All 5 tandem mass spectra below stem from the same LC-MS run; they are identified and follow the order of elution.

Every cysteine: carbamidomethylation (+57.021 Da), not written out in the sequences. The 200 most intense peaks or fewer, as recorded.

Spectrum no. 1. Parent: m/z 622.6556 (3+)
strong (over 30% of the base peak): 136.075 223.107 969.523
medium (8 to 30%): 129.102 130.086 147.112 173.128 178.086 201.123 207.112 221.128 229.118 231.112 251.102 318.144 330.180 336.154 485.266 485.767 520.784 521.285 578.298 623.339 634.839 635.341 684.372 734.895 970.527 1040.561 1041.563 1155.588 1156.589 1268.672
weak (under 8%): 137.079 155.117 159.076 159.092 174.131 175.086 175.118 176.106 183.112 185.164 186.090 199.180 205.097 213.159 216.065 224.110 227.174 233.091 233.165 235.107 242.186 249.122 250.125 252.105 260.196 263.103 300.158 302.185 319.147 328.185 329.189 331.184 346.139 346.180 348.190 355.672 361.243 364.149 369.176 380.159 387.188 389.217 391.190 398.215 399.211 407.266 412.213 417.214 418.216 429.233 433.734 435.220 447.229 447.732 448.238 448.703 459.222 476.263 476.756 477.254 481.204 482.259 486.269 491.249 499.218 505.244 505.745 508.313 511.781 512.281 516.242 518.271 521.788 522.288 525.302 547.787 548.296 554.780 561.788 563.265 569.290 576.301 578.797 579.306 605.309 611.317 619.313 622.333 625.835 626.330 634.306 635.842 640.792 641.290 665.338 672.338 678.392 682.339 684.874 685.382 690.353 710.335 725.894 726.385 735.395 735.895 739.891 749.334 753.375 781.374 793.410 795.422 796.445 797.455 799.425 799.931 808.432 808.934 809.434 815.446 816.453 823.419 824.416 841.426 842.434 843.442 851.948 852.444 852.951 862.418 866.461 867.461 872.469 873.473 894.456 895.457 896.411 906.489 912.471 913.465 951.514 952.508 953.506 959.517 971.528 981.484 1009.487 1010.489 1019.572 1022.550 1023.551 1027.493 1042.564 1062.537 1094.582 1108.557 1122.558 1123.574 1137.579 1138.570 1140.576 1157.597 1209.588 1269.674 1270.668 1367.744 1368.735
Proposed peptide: YSFTVIDAPGHRDFIK (0.99)
Formula: C87H128N22O24
Error: -1.2 ppm
Backbone bonds with an ion: 14 of 15
Peak labels:
* 147.11 = y1
* 260.20 = y2
* 407.27 = y3
* 678.39 = y5
* 815.45 = y6
* 872.47 = y7
* 969.52 = y8
* 485.27 = y8^2
* 1040.56 = y9
* 520.78 = y9^2
* 1155.59 = y10
* 578.30 = y10^2
* 1268.67 = y11
* 634.84 = y11^2
* 1367.74 = y12
* 684.37 = y12^2
* 734.90 = y13^2
* 808.43 = y14^2
* 851.95 = y15^2
* 251.10 = b2
* 499.22 = b4
* 129.10 = y1-H2O
* 130.09 = y1-NH3
* 242.19 = y2-H2O
* 951.51 = y8-H2O
* 476.26 = y8-H2O^2
* 476.76 = y8-NH3^2
* 1022.55 = y9-H2O
* 511.78 = y9-H2O^2
* 1137.58 = y10-H2O
* 1138.57 = y10-NH3
* 569.29 = y10-H2O^2
* 625.84 = y11-H2O^2
* 626.33 = y11-NH3^2
* 725.89 = y13-H2O^2
* 726.39 = y13-NH3^2
* 799.43 = y14-H2O^2
* 233.09 = b2-H2O
* 380.16 = b3-H2O
* 481.20 = b4-H2O
* 223.11 = a2
* 173.13 = int(TV-CO)
* 183.11 = int(TV-H2O)
* 185.16 = int(VI-CO)
* 201.12 = int(TV)
* 207.11 = int(SF-CO)
* 213.16 = int(VI)
* 221.13 = int(FT-CO)
* 229.12 = int(ID)
* 231.11 = int(FT-H2O)
* 235.11 = int(SF)
* 249.12 = int(FT)
* 263.10 = int(DF)
* 318.14 = int(SFT-H2O)
* 328.19 = int(VID)
* 330.18 = int(FTV-H2O)
* 336.15 = int(SFT)
* 348.19 = int(FTV)
* 429.23 = int(TVID)
* 435.22 = int(SFTV)
* 448.24 = int(PGHR)
* 563.27 = int(PGHRD)
* 710.34 = int(PGHRDF)
* 136.08 = immonium Y
* 137.08 = immonium Y 13C
* 174.13 = int(TV-CO) 13C
* 224.11 = a2 13C
* 250.13 = int(FT) 13C
* 252.11 = b2 13C
* 319.15 = int(SFT-H2O) 13C
* 329.19 = int(VID) 13C
* 331.18 = int(FTV-H2O) 13C
* 477.25 = y8-NH3^2 13C
* 485.77 = y8^2 13C
* 486.27 = y8^2 13C2
* 512.28 = y9-H2O^2 13C
* 521.29 = y9^2 13C
* 521.79 = y9^2 13C2
* 522.29 = y9^2 13C3
* 578.80 = y10^2 13C
* 635.34 = y11^2 13C
* 635.84 = y11^2 13C2
* 684.87 = y12^2 13C
* 685.38 = y12^2 13C2
* 735.40 = y13^2 13C
* 735.90 = y13^2 13C2
* 799.93 = y14-H2O^2 13C
* 808.93 = y14^2 13C
* 809.43 = y14^2 13C2
* 816.45 = y6 13C
* 852.44 = y15^2 13C
* 852.95 = y15^2 13C2
* 873.47 = y7 13C
* 970.53 = y8 13C
* 971.53 = y8 13C2
* 1023.55 = y9-H2O 13C
* 1041.56 = y9 13C
* 1042.56 = y9 13C2
* 1156.59 = y10 13C
* 1157.60 = y10 13C2
* 1269.67 = y11 13C
* 1270.67 = y11 13C2

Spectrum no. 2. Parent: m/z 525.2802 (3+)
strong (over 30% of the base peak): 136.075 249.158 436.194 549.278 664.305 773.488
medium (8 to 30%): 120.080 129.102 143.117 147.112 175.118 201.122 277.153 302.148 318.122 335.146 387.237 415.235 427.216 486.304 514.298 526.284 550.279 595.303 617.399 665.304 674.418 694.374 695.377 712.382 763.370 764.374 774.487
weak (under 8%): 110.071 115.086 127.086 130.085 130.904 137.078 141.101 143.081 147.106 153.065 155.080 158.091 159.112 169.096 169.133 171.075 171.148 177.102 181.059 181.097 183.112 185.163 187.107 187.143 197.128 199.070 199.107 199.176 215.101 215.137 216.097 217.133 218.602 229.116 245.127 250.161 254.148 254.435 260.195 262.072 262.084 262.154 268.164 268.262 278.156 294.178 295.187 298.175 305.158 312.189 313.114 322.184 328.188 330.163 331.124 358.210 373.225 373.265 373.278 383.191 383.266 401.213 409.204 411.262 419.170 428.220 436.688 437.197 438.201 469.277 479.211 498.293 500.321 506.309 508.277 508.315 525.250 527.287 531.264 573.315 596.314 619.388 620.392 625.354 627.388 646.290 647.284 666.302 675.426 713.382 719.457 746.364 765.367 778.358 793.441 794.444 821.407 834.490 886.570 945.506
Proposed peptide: VPTIDVSVVDLTCR (0.99)
Formula: C67H116N18O23S
Error: +0.4 ppm
Backbone bonds with an ion: 11 of 13
Peak labels:
* 175.12 = y1
* 335.15 = y2
* 436.19 = y3
* 218.60 = y3^2
* 549.28 = y4
* 664.31 = y5
* 763.37 = y6
* 197.13 = b2
* 298.18 = b3
* 411.26 = b4
* 625.35 = b6
* 712.38 = b7
* 158.09 = y1-NH3
* 318.12 = y2-NH3
* 419.17 = y3-NH3
* 531.26 = y4-H2O
* 646.29 = y5-H2O
* 647.28 = y5-NH3
* 508.28 = b5-H2O
* 694.37 = b7-H2O
* 793.44 = b8-H2O
* 169.13 = a2
* 383.27 = a4
* 294.18 = int(PTI-H2O)
* 312.19 = int(PTI)
* 330.16 = int(TID)
* 427.22 = int(PTID)
* 526.28 = int(PTIDV)
* 428.22 = int(PTID) 13C
* 437.20 = y3 13C
* 438.20 = y3 13C2
* 527.29 = int(PTIDV) 13C
* 550.28 = y4 13C
* 665.30 = y5 13C
* 666.30 = y5 13C2
* 695.38 = b7-H2O 13C
* 713.38 = b7 13C
* 764.37 = y6 13C
* 794.44 = b8-H2O 13C
Probably mixed in: YLVGPFIIK (2+), giving y1 147.11, y2 260.20, b2 277.15, y3 373.28, y5 617.40, y6 674.42, y7 773.49, y8 886.57

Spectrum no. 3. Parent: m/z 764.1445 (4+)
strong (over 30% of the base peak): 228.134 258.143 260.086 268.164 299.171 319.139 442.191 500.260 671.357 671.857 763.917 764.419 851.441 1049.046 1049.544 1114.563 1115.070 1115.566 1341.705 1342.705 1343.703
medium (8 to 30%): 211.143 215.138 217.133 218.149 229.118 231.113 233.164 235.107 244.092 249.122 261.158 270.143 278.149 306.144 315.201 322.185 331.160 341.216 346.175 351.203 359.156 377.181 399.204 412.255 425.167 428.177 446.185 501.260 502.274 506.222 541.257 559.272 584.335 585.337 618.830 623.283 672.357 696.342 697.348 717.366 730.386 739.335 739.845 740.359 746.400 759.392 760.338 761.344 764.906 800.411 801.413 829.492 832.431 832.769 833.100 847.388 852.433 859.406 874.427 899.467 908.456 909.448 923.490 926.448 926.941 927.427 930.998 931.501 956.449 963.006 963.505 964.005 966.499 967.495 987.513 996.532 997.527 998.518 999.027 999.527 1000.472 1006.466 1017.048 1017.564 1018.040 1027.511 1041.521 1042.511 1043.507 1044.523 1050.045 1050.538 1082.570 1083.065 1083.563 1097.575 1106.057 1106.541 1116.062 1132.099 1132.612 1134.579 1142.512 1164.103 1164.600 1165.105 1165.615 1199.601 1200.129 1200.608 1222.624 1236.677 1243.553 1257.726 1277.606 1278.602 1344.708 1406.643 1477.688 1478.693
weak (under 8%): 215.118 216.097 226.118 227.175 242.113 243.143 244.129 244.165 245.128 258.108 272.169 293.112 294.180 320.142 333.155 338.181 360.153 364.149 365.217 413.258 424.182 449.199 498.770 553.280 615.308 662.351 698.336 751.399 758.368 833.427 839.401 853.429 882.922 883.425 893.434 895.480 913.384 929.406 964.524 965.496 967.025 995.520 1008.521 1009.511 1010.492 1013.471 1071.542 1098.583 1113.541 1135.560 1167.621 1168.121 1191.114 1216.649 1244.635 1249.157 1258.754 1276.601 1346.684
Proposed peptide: SGDVSLPAVMTAPLRPDIVQFVHTNM(ox)NK (0.99)
Formula: C133H217N37O41S2
Error: +0.5 ppm
Backbone bonds with an ion: 16 of 27
Peak labels:
* 261.16 = y2
* 623.28 = y5
* 760.34 = y6
* 859.41 = y7
* 1006.47 = y8
* 1346.68 = y11
* 963.01 = y16^2
* 998.52 = y17^2
* 1049.05 = y18^2
* 1114.56 = y19^2
* 1164.10 = y20^2
* 1199.60 = y21^2
* 832.43 = y22^3
* 260.09 = b3
* 359.16 = b4
* 446.19 = b5
* 559.27 = b6
* 243.14 = y2-H2O
* 244.13 = y2-NH3
* 696.34 = y6-CH4SO
* 931.00 = y16-CH4SO^2
* 1017.05 = y18-CH4SO^2
* 1082.57 = y19-CH4SO^2
* 1106.06 = y19-NH3^2
* 1132.10 = y20-CH4SO^2
* 1167.62 = y21-CH4SO^2
* 1191.11 = y21-NH3^2
* 428.18 = b5-H2O
* 541.26 = b6-H2O
* 331.16 = a4
* 268.16 = int(PAV)
* 270.14 = int(TAP)
* 338.18 = int(VHT)
* 341.22 = int(IVQ)
* 399.20 = int(PAVM)
* 761.34 = y6 13C
* 832.77 = y22^3 13C
* 833.10 = y22^3 13C2
* 833.43 = y22^3 13C3
* 931.50 = y16-CH4SO^2 13C
* 963.51 = y16^2 13C
* 964.01 = y16^2 13C2
* 999.03 = y17^2 13C
* 999.53 = y17^2 13C2
* 1049.54 = y18^2 13C
* 1050.05 = y18^2 13C2
* 1050.54 = y18^2 13C3
* 1083.07 = y19-CH4SO^2 13C
* 1083.56 = y19-CH4SO^2 13C2
* 1115.07 = y19^2 13C
* 1115.57 = y19^2 13C2
* 1116.06 = y19^2 13C3
* 1164.60 = y20^2 13C
* 1165.11 = y20^2 13C2
* 1165.62 = y20^2 13C3
* 1168.12 = y21-CH4SO^2 13C

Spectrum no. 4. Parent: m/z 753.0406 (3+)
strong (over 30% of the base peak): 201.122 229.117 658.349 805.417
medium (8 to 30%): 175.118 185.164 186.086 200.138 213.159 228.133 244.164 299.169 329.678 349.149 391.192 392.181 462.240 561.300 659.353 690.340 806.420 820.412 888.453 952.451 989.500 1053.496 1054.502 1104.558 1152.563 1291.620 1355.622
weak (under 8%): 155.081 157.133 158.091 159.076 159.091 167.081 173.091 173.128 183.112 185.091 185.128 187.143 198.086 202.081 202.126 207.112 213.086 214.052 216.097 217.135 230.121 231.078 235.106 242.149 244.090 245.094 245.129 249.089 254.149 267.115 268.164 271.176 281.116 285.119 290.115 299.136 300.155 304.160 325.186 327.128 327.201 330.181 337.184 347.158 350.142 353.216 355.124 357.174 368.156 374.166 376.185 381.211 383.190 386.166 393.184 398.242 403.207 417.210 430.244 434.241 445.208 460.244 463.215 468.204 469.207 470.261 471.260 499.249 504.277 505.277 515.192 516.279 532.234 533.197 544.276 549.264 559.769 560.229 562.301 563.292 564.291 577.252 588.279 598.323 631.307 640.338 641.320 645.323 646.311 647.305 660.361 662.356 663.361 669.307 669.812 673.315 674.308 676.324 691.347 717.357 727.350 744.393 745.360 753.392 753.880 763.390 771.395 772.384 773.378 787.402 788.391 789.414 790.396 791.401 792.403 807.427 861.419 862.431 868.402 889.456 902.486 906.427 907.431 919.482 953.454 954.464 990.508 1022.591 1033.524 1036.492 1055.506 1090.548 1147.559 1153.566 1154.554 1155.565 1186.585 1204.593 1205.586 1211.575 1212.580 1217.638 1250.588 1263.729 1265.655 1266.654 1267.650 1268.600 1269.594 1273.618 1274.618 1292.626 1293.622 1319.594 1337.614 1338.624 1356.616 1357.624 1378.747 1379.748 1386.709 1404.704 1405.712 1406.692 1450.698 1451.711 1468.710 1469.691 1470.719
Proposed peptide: DLYANIVLSGGTTM(ox)FPGISER (0.99)
Formula: C99H157N25O33S
Error: -4.3 ppm
Backbone bonds with an ion: 19 of 20
Peak labels:
* 175.12 = y1
* 304.16 = y2
* 391.19 = y3
* 504.28 = y4
* 561.30 = y5
* 658.35 = y6
* 329.68 = y6^2
* 805.42 = y7
* 403.21 = y7^2
* 952.45 = y8
* 1053.50 = y9
* 1154.55 = y10
* 1211.58 = y11
* 1268.60 = y12
* 1355.62 = y13
* 1468.71 = y14
* 229.12 = b2
* 392.18 = b3
* 463.22 = b4
* 577.25 = b5
* 690.34 = b6
* 789.41 = b7
* 902.49 = b8
* 158.09 = y1-NH3
* 544.28 = y5-NH3
* 640.34 = y6-H2O
* 641.32 = y6-NH3
* 787.40 = y7-H2O
* 788.39 = y7-NH3
* 888.45 = y8-CH4SO
* 989.50 = y9-CH4SO
* 1090.55 = y10-CH4SO
* 1204.59 = y12-CH4SO
* 1250.59 = y12-H2O
* 1291.62 = y13-CH4SO
* 1337.61 = y13-H2O
* 669.31 = y13-H2O^2
* 1404.70 = y14-CH4SO
* 1450.70 = y14-H2O
* 374.17 = b3-H2O
* 445.21 = b4-H2O
* 560.23 = b5-NH3
* 673.32 = b6-NH3
* 771.40 = b7-H2O
* 772.38 = b7-NH3
* 201.12 = a2
* 549.26 = a5
* 155.08 = int(PG)
* 159.08 = int(GT)
* 185.16 = int(IV-CO)
* 186.09 = int(AN)
* 198.09 = int(GGT-H2O)
* 200.14 = int(NI-CO)
* 202.08 = int(SGG)
* 207.11 = int(YA-CO)
* 213.16 = int(IV)
* 216.10 = int(GGT)
* 217.14 = int(FP-CO)
* 228.13 = int(NI)
* 231.08 = int(TM(ox)-H2O)
* 235.11 = int(YA)
* 245.13 = int(FP)
* 249.09 = int(TM(ox))
* 268.16 = int(PGI)
* 299.17 = int(ANI)
* 327.20 = int(NIV)
* 349.15 = int(YAN)
* 202.13 = a2 13C
* 230.12 = b2 13C
* 330.18 = y6^2 13C
* 393.18 = b3 13C
* 505.28 = y4 13C
* 562.30 = y5 13C
* 659.35 = y6 13C
* 660.36 = y6 13C2
* 669.81 = y13-H2O^2 13C
* 691.35 = b6 13C
* 806.42 = y7 13C
* 807.43 = y7 13C2
* 889.46 = y8-CH4SO 13C
* 953.45 = y8 13C
* 954.46 = y8 13C2
* 990.51 = y9-CH4SO 13C
* 1054.50 = y9 13C
* 1055.51 = y9 13C2
* 1155.57 = y10 13C
* 1212.58 = y11 13C
* 1269.59 = y12 13C
* 1292.63 = y13-CH4SO 13C
* 1293.62 = y13-CH4SO 13C2
* 1338.62 = y13-H2O 13C
* 1356.62 = y13 13C
* 1357.62 = y13 13C2
* 1405.71 = y14-CH4SO 13C
* 1451.71 = y14-H2O 13C

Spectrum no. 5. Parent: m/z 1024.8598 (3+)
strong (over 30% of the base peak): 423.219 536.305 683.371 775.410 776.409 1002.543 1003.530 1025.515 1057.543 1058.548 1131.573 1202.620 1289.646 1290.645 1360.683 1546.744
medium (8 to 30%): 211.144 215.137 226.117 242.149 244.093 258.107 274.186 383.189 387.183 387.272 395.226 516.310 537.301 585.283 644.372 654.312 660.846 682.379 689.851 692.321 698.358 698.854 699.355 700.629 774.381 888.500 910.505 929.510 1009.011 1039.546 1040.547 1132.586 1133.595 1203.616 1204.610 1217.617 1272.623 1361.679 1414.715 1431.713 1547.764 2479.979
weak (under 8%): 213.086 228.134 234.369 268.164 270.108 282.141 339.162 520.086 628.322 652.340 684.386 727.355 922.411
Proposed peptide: QPTLLFLDEPTTGLDAASAENIMQEIVR (0.99)
Formula: C134H218N34O46S
Error: +2.9 ppm
Backbone bonds with an ion: 15 of 27
Peak labels:
* 274.19 = y2
* 387.27 = y3
* 516.31 = y4
* 644.37 = y5
* 775.41 = y6
* 888.50 = y7
* 1002.54 = y8
* 1131.57 = y9
* 1202.62 = y10
* 1289.65 = y11
* 1360.68 = y12
* 1431.71 = y13
* 1546.74 = y14
* 226.12 = b2
* 1057.54 = b9
* 1272.62 = y11-NH3
* 1414.72 = y13-NH3
* 423.22 = b4-NH3
* 536.31 = b5-NH3
* 682.38 = b6-H2O
* 683.37 = b6-NH3
* 910.51 = b8-H2O
* 1039.55 = b9-H2O
* 1040.55 = b9-NH3
* 215.14 = int(TL)
* 228.13 = int(NI)
* 244.09 = int(EN)
* 258.11 = int(QE)
* 387.18 = int(TGLD)
* 585.28 = int(PTTGLD)
* 776.41 = y6 13C
* 1058.55 = b9 13C
* 1132.59 = y9 13C
* 1133.60 = y9 13C2
* 1203.62 = y10 13C
* 1204.61 = y10 13C2
* 1290.65 = y11 13C
* 1361.68 = y12 13C

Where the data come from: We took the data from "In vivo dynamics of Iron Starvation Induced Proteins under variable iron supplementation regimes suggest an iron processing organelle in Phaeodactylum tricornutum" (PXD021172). Origin (species): Phaeodactylum tricornutum. Experimental condition: material: cells. Proteolytic enzyme: trypsin. MS used: Q Exactive Plus.